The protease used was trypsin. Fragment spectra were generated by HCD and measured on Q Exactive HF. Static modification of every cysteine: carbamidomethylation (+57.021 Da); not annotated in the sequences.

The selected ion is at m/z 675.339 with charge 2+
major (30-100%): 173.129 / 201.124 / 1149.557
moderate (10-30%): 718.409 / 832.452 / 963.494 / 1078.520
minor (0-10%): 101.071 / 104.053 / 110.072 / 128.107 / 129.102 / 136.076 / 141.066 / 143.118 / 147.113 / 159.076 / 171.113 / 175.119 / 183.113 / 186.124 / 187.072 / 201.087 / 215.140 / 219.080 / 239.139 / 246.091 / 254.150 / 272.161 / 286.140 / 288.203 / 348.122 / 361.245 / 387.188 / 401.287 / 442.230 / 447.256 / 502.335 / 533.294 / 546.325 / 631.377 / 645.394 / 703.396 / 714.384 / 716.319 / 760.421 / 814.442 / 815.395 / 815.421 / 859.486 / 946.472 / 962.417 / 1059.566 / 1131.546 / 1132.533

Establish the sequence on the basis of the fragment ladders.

Neutral mass 1348.663 Da (precursor m/z 675.339, 2+).

From the C-terminus, the y series, with water plus one proton (19.018) as its origin:
y1 175.119: +156.101 = R
y2 288.203: +113.084 = L/I
y3 401.287: +113.084 = L/I
y4 502.335: +101.048 = T
y5 631.377: +129.042 = E
y6 718.409: +87.032 = S
y7 832.452: +114.043 = N
y8 963.494: +131.042 = M
y9 1078.520: +115.026 = D
y10 1149.557: +71.037 = A
Subtracting the last y ion from MH+: 200.11 = perhaps L/I + S, or T + V (order unknown)

Here is the b series, read from the N-terminus and starting from a proton (1.007):
b2 201.124: +200.117 = perhaps L/I + S, or T + V (order unknown)
b3 272.161: +71.037 = A
b4 387.188: +115.027 = D

These singly charged ions give only part of the sequence: [200.117]ADMNSETLLR. Any L could be I.

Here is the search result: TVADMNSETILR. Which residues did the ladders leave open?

TV accounts for the 200.117 gap (calc. 200.116).
Its calculated mass is 1348.666 Da, and the precursor gives 1348.663.

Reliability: 99%
Peak assignments:
y1 +R: 175.119
y2 +L: 288.203
y3 +I: 401.287
y4 +T: 502.335
y5 +E: 631.377
y6 +S: 718.409
y7 +N: 832.452
y8 +M: 963.494
y9 +D: 1078.520
y10 +A: 1149.557
b2 +TV: 201.124
b3 +A: 272.161
b4 +D: 387.188
y7-18: 814.442
y7-17: 815.421
y8-17: 946.472
y10-18: 1131.546
y10-17: 1132.533
b2-18: 183.113
b3-18: 254.150
a2: 173.129
internal VA-28: 143.118
internal AD-28: 159.076
internal VA: 171.113
internal AD: 187.072
internal TI: 215.140
internal MN: 246.091
internal VAD: 286.140
immonium M: 104.053